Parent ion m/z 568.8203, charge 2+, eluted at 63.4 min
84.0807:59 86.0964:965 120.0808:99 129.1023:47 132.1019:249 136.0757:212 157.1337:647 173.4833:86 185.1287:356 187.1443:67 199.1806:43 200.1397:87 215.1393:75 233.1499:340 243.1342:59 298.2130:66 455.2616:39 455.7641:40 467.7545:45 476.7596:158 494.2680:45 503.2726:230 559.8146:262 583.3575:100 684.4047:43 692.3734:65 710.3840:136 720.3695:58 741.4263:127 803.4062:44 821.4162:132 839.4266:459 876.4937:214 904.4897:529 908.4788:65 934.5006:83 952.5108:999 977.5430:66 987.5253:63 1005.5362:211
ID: ALLERTGYTL
Match confidence: 99%
Modified residues: none | Formula: C51H85N13O16 | Precursor mass error: +2.0 ppm | Intensity explained: 90% | Bonds covered: 8 of 9 | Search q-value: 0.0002 | Precursor neutral mass: 1135.626 Da | Order not shown by the fragments: A1-L2
Assigned peaks:
| m/z | ion |
|---|---|
| 132.1019 | y1 |
| 233.1499 | y2 |
| 710.3840 | y6 |
| 839.4266 | y7 |
| 952.5108 | y8 |
| 476.7596 | y8^2+ |
| 185.1287 | b2 |
| 298.2130 | b3 |
| 583.3575 | b5 |
| 684.4047 | b6 |
| 741.4263 | b7 |
| 904.4897 | b8 |
| 1005.5362 | b9 |
| 503.2726 | b9^2+ |
| 215.1393 | y2-18 |
| 692.3734 | y6-18 |
| 821.4162 | y7-18 |
| 934.5006 | y8-18 |
| 467.7545 | y8-18^2+ |
| 987.5253 | b9-18 |
| 494.2680 | b9-18^2+ |
| 157.1337 | a2 |
| 876.4937 | a8 |
| 977.5430 | a9 |
| 559.8146 | parent-18^2+ |
| 243.1342 | int. LE |
| 86.0964 | imm(L/I) |
| 136.0757 | imm(Y) |

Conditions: Sample source (organism): Homo sapiens. The spectra come from peptides that were not subjected to protease digestion. Spectra were recorded on Orbitrap Fusion using HCD fragmentation.